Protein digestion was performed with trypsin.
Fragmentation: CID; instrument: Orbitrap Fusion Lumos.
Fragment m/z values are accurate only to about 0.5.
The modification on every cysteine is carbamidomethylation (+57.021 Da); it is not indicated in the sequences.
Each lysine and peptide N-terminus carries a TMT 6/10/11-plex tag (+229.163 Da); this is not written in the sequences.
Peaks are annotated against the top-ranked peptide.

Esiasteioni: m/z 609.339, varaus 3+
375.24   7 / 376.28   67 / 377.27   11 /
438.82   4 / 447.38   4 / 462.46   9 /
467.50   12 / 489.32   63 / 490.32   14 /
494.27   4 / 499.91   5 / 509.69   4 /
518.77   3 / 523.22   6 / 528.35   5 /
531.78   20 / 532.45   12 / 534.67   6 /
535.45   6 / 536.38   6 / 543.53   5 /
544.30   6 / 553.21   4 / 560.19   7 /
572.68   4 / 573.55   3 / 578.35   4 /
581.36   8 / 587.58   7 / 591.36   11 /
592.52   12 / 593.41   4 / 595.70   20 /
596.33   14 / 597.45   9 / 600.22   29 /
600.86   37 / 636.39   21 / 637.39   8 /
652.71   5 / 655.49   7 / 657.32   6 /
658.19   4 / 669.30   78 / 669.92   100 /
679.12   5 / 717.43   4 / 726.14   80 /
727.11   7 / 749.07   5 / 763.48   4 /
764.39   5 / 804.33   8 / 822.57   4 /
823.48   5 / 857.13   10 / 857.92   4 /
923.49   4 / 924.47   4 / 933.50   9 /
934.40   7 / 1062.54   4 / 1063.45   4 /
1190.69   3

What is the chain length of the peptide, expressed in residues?
12 residues in total.

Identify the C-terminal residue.
Lysine, K.

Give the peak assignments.
376.28 -> y1 | 489.32 -> y2 | 636.39 -> y3 | 764.39 -> y4 | 763.48 -> y11++ | 528.35 -> b4 | 657.32 -> b5 | 804.33 -> b6 | 933.50 -> b7 | 467.50 -> b7++ | 1062.54 -> b8 | 531.78 -> b8++ | 1190.69 -> b9 | 595.70 -> b9++ | 669.30 -> b10++ | 726.14 -> b11++ | 377.27 -> y1 13C | 490.32 -> y2 13C | 637.39 -> y3 13C | 934.40 -> b7 13C

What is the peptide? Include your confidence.
AAGVEFEEQFLK (confidence 99%)